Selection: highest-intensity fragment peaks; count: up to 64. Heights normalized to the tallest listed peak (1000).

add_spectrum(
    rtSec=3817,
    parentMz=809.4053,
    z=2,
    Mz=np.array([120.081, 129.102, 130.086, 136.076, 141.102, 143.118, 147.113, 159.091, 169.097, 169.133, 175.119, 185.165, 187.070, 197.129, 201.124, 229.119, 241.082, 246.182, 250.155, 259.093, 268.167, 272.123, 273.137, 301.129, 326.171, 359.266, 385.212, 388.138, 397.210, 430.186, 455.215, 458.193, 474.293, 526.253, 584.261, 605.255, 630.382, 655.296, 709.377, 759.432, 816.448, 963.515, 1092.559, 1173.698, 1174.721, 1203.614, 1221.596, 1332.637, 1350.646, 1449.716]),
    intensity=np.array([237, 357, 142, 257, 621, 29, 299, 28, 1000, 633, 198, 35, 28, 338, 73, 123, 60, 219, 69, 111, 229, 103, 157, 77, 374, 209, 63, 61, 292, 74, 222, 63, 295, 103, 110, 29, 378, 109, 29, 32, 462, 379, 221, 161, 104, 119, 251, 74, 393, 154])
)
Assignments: 120.081 (immonium F), 129.102 (y1-H2O+), 130.086 (y1-NH3+), 141.102 (a2+), 147.113 (y1+), 169.097 (b2+), 169.133 (internal PV-CO), 187.070 (internal GE), 197.129 (internal PV), 201.124 (internal VE-CO), 229.119 (internal VE), 241.082 (internal EE-H2O), 246.182 (y2+), 250.155 (b3-H2O+), 259.093 (internal EE), 268.167 (b3+), 272.123 (internal GVD), 326.171 (internal PVE), 359.266 (y3+), 385.212 (internal GVDL), 388.138 (internal EEE), 397.210 (b4+), 455.215 (internal PVEE), 474.293 (y4+), 526.253 (b5+), 584.261 (internal PVEEE), 630.382 (y6+), 655.296 (b6+), 759.432 (y7+), 816.448 (y8+), 963.515 (y9+), 1092.559 (y10+), 1221.596 (y11+), 1332.637 (y12-H2O+), 1350.646 (y12+), 1449.716 (y13+)
Match: APVEEEFGEGVDLVK - 99%
Modified residues: none; Elemental formula: C72H112N16O26; Calculated monoisotopic mass: 1616.7934 Da; Error: +1.7 ppm; Matched intensity: 87%; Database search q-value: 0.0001; Order not shown by the fragments: A1-P2, G10-V11

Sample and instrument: The sample was prepared from Arabidopsis thaliana. Sample details: strain: Col-0; material: roots; treatment: naphthyl acetic acid; dose: 5 µM; time: 3 days after treatment (17 days growth); medium: 0.3x Murashige and Skoog, 1% sucrose, liquid; extract: anti-GFP co-immunoprecipitation of crosslinked microsomes. Digestion protease: trypsin. MS used: Q Exactive.